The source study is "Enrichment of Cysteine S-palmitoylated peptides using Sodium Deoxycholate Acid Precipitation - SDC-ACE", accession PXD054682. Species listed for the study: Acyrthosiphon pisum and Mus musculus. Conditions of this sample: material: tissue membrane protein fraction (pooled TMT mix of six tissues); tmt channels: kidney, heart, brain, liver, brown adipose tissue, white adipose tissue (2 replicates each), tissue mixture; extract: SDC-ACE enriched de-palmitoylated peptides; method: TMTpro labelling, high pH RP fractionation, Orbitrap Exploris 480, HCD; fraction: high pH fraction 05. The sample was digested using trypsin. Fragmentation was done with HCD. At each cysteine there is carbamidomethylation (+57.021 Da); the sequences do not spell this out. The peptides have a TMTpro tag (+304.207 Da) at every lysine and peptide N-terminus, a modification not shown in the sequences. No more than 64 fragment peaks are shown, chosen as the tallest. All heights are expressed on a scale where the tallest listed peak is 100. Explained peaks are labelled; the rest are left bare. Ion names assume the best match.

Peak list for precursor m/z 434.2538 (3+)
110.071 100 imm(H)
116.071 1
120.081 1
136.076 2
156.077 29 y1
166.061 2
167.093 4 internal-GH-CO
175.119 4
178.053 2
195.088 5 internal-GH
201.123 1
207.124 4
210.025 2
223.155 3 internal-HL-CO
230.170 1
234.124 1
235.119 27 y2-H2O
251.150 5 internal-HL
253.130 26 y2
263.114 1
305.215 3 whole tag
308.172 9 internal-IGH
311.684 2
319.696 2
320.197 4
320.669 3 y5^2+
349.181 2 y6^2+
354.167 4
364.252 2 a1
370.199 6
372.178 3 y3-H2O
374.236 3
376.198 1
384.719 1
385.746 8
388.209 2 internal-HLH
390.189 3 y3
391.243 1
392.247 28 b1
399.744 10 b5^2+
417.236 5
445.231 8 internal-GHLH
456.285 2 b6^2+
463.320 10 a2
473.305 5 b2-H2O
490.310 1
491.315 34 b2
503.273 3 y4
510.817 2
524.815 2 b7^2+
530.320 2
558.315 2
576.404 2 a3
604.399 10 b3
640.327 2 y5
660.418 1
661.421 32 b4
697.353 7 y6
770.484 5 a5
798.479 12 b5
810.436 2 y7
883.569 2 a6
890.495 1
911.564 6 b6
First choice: SVIGHLHPH, very high, 99%
Chemical formula: C53[13C]7H94N16[15N]2O14 | Intensity explained: 85% | Cleavages seen: 8 of 8 | Protein: Isocitrate dehydrogenase [NAD] subunit, mitochondrial (Idh3b, Q91VA7) | Position in protein: 374-382 | Neutral mass: 1299.740 Da | Termini: one end was not made by the enzyme